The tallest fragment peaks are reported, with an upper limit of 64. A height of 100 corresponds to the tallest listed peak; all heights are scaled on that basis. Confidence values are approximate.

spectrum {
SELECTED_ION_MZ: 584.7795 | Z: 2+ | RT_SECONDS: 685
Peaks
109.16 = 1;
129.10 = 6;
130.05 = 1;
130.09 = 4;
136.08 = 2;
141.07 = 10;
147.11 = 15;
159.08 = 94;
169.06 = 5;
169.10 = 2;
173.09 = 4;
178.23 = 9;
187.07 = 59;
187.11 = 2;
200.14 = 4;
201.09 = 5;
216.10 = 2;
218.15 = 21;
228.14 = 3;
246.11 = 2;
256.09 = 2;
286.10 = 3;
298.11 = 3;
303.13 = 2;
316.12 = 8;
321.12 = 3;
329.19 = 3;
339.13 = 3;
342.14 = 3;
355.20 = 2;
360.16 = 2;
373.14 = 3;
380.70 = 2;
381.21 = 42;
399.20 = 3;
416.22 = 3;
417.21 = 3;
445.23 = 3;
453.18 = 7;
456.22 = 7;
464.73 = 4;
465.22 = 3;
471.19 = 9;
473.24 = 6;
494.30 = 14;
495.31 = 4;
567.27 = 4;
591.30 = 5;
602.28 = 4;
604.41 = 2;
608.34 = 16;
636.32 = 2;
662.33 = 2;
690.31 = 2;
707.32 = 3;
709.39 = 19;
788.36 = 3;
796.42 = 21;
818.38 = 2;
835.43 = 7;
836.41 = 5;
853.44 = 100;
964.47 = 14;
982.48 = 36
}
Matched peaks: y1+ +K 147.11, y2+ +A 218.15, y3+ +Y 381.21, y4+ +I 494.30, y5+ +N 608.34, y6+ +T 709.39, y7+ +S 796.42, y8+ +G 853.44, y9+ +E 982.48, b2+ +DA 187.07, b3+ +E 316.12, y1-H2O+ 129.10, y1-NH3+ 130.09, y8-H2O+ 835.43, y8-NH3+ 836.41, y9-H2O+ 964.47, b2-H2O+ 169.06, b3-H2O+ 298.11, a2+ 159.08, int. AE-CO 173.09, int. AE 201.09, int. TN 216.10, int. NI 228.14, int. GST 246.11, int. STN 303.13, int. TNI 329.19, int. GSTN 360.16, int. STNI 416.22, imm. Y 136.08
ID: DAEGSTNIYAK
Confidence: confident, 99%
PTMs: none
Molecular formula: C49H77N13O20
Calculated monoisotopic mass: 1167.5408 Da
Precursor error: +3.1 ppm
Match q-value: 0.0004
Neutral mass: 1167.544 Da
Residues the ladder does not order: D1-A2

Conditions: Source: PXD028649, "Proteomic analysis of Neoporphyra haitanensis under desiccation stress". Taxonomy: Pyropia haitanensis. Recorded for this sample: material: thalli; treatment: hydrated (control). Digestion of the proteins employed trypsin. Which instrument and fragmentation? Orbitrap Fusion Lumos and HCD.